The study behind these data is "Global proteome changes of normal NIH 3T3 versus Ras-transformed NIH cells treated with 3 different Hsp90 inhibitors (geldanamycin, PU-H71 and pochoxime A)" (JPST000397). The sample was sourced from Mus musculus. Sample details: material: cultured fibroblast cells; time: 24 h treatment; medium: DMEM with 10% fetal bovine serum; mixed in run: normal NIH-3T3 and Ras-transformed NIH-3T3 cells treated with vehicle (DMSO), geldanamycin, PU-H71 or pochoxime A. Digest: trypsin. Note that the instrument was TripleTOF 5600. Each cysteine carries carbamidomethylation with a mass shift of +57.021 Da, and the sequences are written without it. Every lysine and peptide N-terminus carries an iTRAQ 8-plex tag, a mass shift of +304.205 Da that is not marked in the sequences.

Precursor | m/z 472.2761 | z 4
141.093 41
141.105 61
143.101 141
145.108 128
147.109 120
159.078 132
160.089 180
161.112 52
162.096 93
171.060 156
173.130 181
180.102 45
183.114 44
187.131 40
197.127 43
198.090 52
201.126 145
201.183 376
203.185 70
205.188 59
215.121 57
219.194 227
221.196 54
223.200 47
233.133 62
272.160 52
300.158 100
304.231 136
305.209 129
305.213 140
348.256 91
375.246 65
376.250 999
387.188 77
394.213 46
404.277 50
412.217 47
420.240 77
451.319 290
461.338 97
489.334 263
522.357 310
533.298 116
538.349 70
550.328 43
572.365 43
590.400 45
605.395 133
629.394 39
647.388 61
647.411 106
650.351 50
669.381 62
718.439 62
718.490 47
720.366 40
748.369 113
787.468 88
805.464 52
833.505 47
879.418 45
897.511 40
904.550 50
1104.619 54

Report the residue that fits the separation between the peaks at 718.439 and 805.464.
The spacing comes out at 87.025. That corresponds to serine (S), residue mass 87.032.

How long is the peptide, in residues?
Residue count: 13.

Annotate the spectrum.
451.319 y1 +K | 522.357 y2 +A | 669.381 y3 +M(+15.99) | 897.511 y5 +DI | 376.250 b1 +A | 489.334 b2 +I | 647.411 b4 +TG | 718.439 b5 +A | 805.464 b6 +S | 1104.619 b9 +LAD | 605.395 y3-CH4SO | 833.505 y5-CH4SO | 572.365 b3-H2O | 629.394 b4-H2O | 787.468 b6-H2O | 348.256 a1 | 461.338 a2 | 272.160 int. ITG | 387.188 int. SLAD | 305.213 tag ion

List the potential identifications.
* AITGASLADIM(+15.99)AK	high, 99%

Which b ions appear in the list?
b1, b2, b4, b5, b6 and b9.

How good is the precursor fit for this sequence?
The mass error is -2.7 ppm, as the calculated m/z is 472.2774.

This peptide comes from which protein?
Large ribosomal subunit protein eL24 (Rpl24, Q8BP67), residues 81 to 93.

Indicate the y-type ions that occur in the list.
y1, y2, y3 and y5.